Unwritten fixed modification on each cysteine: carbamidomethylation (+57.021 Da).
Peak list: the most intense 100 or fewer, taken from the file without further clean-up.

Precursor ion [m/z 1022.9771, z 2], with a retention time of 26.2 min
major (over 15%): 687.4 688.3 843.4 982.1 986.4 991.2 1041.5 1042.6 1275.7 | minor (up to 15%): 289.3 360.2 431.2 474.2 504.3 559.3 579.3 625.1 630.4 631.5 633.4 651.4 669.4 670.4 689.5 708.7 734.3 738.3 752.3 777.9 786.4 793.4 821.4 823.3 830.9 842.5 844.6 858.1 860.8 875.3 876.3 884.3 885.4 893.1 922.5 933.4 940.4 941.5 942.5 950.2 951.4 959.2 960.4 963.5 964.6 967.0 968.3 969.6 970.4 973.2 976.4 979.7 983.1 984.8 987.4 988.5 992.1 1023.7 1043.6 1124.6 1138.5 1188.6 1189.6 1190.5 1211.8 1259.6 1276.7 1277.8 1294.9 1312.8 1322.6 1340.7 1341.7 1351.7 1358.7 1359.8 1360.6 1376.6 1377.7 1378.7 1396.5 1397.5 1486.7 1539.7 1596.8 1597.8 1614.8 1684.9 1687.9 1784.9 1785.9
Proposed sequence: IM[Oxidation]TSGYTSM[Oxidation]PTGVGAQAANR, probability 0.99
Modified residues: oxidation on M2 and oxidation on M9 | Chemical formula: C83H137N25O31S2 | Calculated monoisotopic mass: 2043.9354 Da | Precursor error: +2.1 ppm | Bonds covered: 14 of 19 | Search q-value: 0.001 | Order not shown by the fragments: I1-M2, T3-G5, P10-T11, N19-R20
Peak identities: 289.3 (y2), 360.2 (y3), 559.3 (y5), 630.4 (y6), 651.4 (b6-H2O), 670.4 (y7-NH3), 687.4 (y7), 688.3 (y7 13C), 752.3 (b7-H2O), 786.4 (y8), 843.4 (y9), 844.6 (y9 13C), 893.1 (y18 2+), 976.4 (a9), 986.4 (b9-H2O), 987.4 (b9-H2O 13C), 1041.5 (y11), 1042.6 (y11 13C), 1188.6 (y12), 1189.6 (y12 13C), 1275.7 (y13), 1276.7 (y13 13C), 1340.7 (b13-H2O), 1341.7 (b13-H2O 13C), 1376.6 (y14), 1377.7 (y14 13C), 1539.7 (y15), 1614.8 (b16)

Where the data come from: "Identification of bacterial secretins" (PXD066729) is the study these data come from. Sample conditions: organism: Microcoleus autumnalis (Phormidium autumnale); material: cell envelope. Peptides were generated by digestion with trypsin. Fragmentation: CID; instrument: LTQ Orbitrap Elite. The fragment scans are low resolution (about ±0.5 m/z).